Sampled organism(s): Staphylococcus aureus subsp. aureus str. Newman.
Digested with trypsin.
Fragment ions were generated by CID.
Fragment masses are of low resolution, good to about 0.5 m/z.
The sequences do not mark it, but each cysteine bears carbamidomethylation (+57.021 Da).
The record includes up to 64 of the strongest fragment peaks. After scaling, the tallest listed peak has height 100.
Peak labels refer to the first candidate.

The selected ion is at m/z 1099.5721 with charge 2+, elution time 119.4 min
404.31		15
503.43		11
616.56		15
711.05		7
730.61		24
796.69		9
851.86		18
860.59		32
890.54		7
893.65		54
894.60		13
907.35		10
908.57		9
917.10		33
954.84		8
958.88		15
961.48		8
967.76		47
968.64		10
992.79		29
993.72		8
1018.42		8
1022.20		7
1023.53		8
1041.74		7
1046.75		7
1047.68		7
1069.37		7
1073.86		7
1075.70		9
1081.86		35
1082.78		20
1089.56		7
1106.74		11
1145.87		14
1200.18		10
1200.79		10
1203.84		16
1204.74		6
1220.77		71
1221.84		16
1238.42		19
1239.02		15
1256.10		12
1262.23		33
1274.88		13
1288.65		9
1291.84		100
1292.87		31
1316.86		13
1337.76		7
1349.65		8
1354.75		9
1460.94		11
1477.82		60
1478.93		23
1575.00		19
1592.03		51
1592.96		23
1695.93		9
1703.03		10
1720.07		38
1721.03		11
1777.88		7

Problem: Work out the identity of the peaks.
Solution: 404.31 (y3), 503.43 (y4), 616.56 (y5), 730.61 (y6), 796.69 (y13^2), 860.59 (y14^2), 890.54 (b7-NH3), 893.65 (y7), 894.60 (y7 iso1), 917.10 (y15^2), 958.88 (y16-H2O^2), 961.48 (b8-NH3), 967.76 (y16^2), 992.79 (y8), 993.72 (y8 iso1), 1018.42 (y17^2), 1075.70 (b9-NH3), 1106.74 (y9), 1203.84 (y10-NH3), 1204.74 (y10-NH3 iso1), 1220.77 (y10), 1221.84 (y10 iso1), 1274.88 (y11-NH3), 1288.65 (b11-NH3), 1291.84 (y11), 1292.87 (y11 iso1), 1460.94 (y12-NH3), 1477.82 (y12), 1478.93 (y12 iso1), 1575.00 (y13-NH3), 1592.03 (y13), 1592.96 (y13 iso1), 1695.93 (b14), 1703.03 (y14-NH3), 1720.07 (y14), 1721.03 (y14 iso1), 1777.88 (b15-NH3)

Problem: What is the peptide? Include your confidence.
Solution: {"YTTIQNWANNVYNLVTKR": "high"}

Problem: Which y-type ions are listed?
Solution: y3, y4, y5, y6, y7, y8, y9, y10, y11, y12, y13, y14, y15, y16 and y17.